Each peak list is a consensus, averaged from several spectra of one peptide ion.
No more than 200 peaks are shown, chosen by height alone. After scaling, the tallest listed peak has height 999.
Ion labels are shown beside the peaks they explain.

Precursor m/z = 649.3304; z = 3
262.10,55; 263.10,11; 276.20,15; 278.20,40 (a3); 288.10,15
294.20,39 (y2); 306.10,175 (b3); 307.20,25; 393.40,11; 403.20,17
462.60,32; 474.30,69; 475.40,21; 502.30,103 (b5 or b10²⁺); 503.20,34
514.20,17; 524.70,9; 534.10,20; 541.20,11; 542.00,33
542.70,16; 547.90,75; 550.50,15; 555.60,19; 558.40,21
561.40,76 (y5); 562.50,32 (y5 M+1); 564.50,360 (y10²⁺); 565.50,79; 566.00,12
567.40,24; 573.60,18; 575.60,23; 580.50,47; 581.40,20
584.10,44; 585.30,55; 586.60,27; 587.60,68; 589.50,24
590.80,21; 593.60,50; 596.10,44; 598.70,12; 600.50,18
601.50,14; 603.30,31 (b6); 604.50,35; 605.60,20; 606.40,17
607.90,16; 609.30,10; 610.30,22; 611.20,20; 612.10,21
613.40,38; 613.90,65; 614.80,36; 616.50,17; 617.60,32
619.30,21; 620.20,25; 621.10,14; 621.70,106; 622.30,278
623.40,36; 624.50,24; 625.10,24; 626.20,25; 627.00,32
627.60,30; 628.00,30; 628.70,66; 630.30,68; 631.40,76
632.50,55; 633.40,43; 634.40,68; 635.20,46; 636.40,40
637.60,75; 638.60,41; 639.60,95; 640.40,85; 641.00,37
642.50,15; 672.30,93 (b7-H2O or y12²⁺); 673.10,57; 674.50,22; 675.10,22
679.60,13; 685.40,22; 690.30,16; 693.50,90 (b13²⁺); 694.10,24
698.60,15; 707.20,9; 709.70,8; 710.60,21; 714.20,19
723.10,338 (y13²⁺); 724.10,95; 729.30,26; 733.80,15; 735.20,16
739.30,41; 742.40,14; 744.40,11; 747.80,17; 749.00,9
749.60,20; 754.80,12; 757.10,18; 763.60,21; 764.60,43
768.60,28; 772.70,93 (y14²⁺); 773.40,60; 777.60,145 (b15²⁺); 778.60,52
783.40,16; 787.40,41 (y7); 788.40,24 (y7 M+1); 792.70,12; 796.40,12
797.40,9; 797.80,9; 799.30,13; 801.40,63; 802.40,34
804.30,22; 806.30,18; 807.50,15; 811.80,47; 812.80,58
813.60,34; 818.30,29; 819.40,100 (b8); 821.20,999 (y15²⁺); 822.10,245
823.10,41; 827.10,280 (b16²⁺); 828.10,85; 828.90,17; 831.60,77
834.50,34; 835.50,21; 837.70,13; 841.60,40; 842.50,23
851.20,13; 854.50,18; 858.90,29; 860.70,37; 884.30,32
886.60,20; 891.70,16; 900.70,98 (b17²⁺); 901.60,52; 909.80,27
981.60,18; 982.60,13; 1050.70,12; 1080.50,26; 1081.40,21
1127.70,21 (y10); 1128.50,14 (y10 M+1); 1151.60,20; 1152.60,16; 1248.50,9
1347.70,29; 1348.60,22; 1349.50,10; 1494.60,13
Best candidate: E(pyro)GHPVTSEPSRPEPAVFK
Conf.: 99%
Calculated monoisotopic mass: 1944.9694 Da | Intensity explained: 38% | Backbone bonds with an ion: 10 of 17 | Protein: Thiosulfate sulfurtransferase (Tst, P24329) | Position in protein: 137-154

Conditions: organism=Rattus norvegicus. How were the ions fragmented? By CID. Low-resolution MS/MS; allow 0.5 m/z on fragment masses.